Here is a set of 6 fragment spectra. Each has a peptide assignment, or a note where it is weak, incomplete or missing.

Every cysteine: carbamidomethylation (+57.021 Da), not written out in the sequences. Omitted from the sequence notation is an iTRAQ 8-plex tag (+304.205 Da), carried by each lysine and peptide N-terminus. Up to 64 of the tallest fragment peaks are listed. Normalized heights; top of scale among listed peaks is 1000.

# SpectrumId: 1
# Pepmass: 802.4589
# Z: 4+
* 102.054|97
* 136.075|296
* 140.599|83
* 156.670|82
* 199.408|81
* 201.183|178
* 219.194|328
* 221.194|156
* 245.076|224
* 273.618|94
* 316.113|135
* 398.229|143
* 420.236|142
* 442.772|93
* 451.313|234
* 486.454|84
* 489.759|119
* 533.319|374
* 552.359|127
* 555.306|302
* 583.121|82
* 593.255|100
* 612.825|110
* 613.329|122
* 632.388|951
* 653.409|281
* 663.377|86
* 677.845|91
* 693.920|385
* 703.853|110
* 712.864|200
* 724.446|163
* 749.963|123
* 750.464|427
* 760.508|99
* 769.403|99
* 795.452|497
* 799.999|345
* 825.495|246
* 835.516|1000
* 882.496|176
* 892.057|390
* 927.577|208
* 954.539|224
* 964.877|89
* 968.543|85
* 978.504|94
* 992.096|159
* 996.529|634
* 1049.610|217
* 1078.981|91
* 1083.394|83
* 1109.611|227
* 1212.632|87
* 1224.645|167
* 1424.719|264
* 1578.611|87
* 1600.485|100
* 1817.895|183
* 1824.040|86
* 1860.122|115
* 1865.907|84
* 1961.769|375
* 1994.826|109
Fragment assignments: 102.054 [imm(E)], 136.075 [imm(Y)], 245.076 [int DE], 316.113 [int DEA], 420.236 [b1], 451.313 [y1], 533.319 [b2], 552.359 [y2], 632.388 [b3], 653.409 [y3], 693.920 [y7++], 724.446 [y4], 750.464 [y8++], 795.452 [b4], 799.999 [y9++], 825.495 [y5], 835.516 [y10++], 892.057 [y11++], 927.577 [y12++], 954.539 [y6], 968.543 [a6], 978.504 [b6-H2O], 992.096 [y13++], 996.529 [b6], 1049.610 [y14++], 1109.611 [b7], 1224.645 [b8], 1424.719 [b10]
Possible identities: {"N(+0.98)IVYSNIDEAIAVLKETATTK": 0.90}
Modifications: deamidation on N1 | Monoisotopic mass: 3205.8214 Da | Neutral mass: 3205.806 Da

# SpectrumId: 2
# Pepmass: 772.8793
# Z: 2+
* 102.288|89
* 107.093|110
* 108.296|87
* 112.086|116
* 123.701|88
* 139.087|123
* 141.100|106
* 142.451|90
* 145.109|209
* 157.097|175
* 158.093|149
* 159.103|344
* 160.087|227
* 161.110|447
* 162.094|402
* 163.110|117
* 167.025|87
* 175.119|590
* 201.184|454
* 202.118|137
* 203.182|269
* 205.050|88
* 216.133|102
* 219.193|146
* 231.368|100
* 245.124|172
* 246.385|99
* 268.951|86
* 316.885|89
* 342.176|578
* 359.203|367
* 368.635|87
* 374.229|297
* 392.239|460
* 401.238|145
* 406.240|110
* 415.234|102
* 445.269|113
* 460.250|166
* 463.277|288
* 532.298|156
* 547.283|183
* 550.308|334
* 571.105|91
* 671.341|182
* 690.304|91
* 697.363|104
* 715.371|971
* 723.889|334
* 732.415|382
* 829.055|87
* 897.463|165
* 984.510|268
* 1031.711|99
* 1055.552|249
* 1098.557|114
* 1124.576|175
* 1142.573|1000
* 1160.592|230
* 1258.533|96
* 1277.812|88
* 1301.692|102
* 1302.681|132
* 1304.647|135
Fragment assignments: 112.086 [imm(R-NH3)], 158.093 [y1-NH3], 175.119 [y1], 245.124 [y2-NH3], 342.176 [y3-NH3], 359.203 [y3], 392.239 [b1], 445.269 [b2-H2O], 460.250 [y4], 463.277 [b2], 532.298 [b3-H2O], 547.283 [y5], 550.308 [b3], 697.363 [y7-H2O], 715.371 [y7], 723.889 [precursor-H3PO4++], 732.415 [b5-H3PO4], 984.510 [y10-H3PO4], 1055.552 [y11-H3PO4]
Possible identities: {"SASIS(+79.97)PASTPSR": 0.99}
Modifications: phosphorylation on S5 | Monoisotopic mass: 1543.7550 Da | Neutral mass: 1543.744 Da

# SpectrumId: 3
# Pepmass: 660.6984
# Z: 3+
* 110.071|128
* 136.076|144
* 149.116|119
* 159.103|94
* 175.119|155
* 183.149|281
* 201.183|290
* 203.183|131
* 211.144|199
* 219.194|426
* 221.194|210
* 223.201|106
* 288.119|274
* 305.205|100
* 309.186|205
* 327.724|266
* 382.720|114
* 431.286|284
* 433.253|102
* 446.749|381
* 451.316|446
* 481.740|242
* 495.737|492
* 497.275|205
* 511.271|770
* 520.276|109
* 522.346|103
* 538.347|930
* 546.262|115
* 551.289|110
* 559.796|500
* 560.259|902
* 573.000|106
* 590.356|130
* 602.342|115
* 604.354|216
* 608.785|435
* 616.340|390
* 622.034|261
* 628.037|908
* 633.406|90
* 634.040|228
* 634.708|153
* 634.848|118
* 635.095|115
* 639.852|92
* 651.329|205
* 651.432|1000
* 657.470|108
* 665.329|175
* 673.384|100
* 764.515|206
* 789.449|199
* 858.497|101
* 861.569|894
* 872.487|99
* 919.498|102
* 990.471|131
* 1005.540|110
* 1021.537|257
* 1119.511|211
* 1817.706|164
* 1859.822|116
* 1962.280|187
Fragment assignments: 183.149 [int PI-CO], 211.144 [int PI], 309.186 [b3-H3PO4++], 382.720 [b4-H3PO4++], 431.286 [y5++], 446.749 [b5-H3PO4++], 451.316 [y1], 495.737 [b5++], 511.271 [b6-H3PO4++], 538.347 [y2], 559.796 [b7-H3PO4++], 560.259 [b6++], 608.785 [b7++], 616.340 [b8-H3PO4++], 628.037 [precursor-H3PO4+++], 651.432 [y3], 665.329 [b8++], 764.515 [y4], 861.569 [y5], 990.471 [b5], 1021.537 [b6-H3PO4], 1119.511 [b6]
Possible identities: {"RSS(+79.97)FQEPILSK": 0.70, "RS(+79.97)SFQEPILSK": 0.30}
Neutral mass: 1979.073 Da

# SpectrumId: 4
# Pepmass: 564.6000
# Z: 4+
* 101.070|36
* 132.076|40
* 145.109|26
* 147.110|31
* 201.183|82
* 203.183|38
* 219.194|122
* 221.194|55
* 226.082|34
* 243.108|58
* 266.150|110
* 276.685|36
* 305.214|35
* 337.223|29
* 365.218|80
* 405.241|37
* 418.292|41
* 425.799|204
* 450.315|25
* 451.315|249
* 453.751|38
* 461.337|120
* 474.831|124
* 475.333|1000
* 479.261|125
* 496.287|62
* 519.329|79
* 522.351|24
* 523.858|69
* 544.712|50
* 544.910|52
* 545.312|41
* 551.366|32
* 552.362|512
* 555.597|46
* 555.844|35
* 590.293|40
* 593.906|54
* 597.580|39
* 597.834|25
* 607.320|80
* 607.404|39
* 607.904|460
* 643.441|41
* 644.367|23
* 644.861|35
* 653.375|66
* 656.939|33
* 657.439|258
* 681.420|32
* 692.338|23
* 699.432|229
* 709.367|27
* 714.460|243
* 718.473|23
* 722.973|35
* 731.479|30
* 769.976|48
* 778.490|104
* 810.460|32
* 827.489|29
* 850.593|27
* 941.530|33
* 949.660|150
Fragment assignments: 101.070 [imm(Q)], 243.108 [int NQ], 266.150 [int PPA], 276.685 [y2++], 305.214 [intact tag], 365.218 [int VPPA], 405.241 [y4-H2O++], 418.292 [b1], 425.799 [b2++], 451.315 [y1], 475.333 [b3++], 479.261 [int PPAVN], 523.858 [b4++], 552.362 [y2], 607.320 [int PPAVNQ], 607.904 [b6++], 644.367 [y9-H2O++], 644.861 [y9-NH3++], 653.375 [y9++], 657.439 [b7++], 681.420 [y3-H2O], 699.432 [y3], 714.460 [b8++], 769.976 [b9-NH3++], 778.490 [b9++], 810.460 [y4-NH3], 827.489 [y4], 850.593 [b2], 941.530 [y5], 949.660 [b3]
Possible identities: {"LKVPPAVNQFTK picked at isotope +1": 0.98}
Modifications: only the fixed ones | Monoisotopic mass: 2253.3977 Da | Neutral mass: 2254.371 Da (M+1 peak)

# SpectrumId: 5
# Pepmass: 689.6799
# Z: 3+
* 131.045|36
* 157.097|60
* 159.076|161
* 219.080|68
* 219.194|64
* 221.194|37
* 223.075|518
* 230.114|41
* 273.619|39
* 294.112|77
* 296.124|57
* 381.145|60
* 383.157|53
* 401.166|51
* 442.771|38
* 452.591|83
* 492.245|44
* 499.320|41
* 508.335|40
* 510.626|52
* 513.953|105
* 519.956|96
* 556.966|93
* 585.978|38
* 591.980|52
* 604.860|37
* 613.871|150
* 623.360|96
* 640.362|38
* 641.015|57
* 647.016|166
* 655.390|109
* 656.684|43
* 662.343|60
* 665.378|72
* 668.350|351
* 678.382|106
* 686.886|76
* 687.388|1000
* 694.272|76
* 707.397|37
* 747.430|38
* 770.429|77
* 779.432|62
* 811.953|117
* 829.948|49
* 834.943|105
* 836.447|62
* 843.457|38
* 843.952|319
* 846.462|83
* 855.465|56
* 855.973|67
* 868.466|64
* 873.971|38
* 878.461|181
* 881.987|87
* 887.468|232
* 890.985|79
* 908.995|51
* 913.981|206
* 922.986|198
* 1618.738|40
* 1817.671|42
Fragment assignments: 159.076 [y2-CH4SO], 219.080 [int AM(+15.99)], 223.075 [y2], 230.114 [y3-CH4SO], 294.112 [y3], 381.145 [y4], 401.166 [int PSES], 442.771 [b2++], 499.320 [b3++], 604.860 [b6-H2O++], 613.871 [b6++], 668.350 [precursor-CH4SO+++], 678.382 [b7-H2O++], 687.388 [b7++], 694.272 [y7], 770.429 [b9-H2O++], 779.432 [b9++], 834.943 [b10-H2O++], 843.952 [b10++], 878.461 [b11-H2O++], 887.468 [b11++], 913.981 [b12-H2O++], 922.986 [b12++]
Possible identities: {"KM(+15.99)LGATM(+15.99)PSESAM(+15.99)G": 0.99}
Modifications: oxidation on M2, oxidation on M7 and oxidation on M13 | Monoisotopic mass: 2066.0308 Da | Neutral mass: 2066.018 Da

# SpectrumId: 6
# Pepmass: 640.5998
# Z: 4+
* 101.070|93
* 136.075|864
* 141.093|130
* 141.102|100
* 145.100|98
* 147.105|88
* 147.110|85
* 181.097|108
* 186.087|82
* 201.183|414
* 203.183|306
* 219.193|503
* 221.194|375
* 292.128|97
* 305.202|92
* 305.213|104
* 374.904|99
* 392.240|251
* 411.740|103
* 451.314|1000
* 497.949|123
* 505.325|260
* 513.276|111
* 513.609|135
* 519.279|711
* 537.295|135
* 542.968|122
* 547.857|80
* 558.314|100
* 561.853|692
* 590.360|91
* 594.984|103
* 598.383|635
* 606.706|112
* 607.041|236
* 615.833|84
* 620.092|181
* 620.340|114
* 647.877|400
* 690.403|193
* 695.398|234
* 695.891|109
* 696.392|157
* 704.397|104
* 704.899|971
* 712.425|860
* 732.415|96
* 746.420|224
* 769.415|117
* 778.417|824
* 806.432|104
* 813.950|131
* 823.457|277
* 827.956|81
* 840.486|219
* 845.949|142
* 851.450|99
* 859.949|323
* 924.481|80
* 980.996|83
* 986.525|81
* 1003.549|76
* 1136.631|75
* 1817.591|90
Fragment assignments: 101.070 [imm(Q)], 136.075 [imm(Y)], 186.087 [int GQ], 292.128 [int YQ], 305.213 [intact tag], 392.240 [b1], 451.314 [y1], 505.325 [b2], 561.853 [b5++], 590.360 [b6++], 598.383 [y2], 647.877 [b7++], 690.403 [b4], 695.398 [y3-NH3], 695.891 [b8-H2O++], 696.392 [b8-NH3++], 704.899 [b8++], 712.425 [y3], 769.415 [b9-H2O++], 778.417 [b9++], 823.457 [y4-NH3], 840.486 [y4], 859.949 [b10++], 980.996 [b12++], 986.525 [y5-NH3], 1003.549 [y5]
Possible identities: {"SIGQKGDNM(+15.99)YQNFK picked at isotope +1": 0.99}
Modifications: oxidation on M9 | Monoisotopic mass: 2557.3727 Da | Neutral mass: 2558.370 Da (M+1 peak)

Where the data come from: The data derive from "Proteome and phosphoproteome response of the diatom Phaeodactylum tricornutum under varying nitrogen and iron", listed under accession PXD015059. This sample is of Phaeodactylum tricornutum origin. Data were collected on LTQ Orbitrap Velos.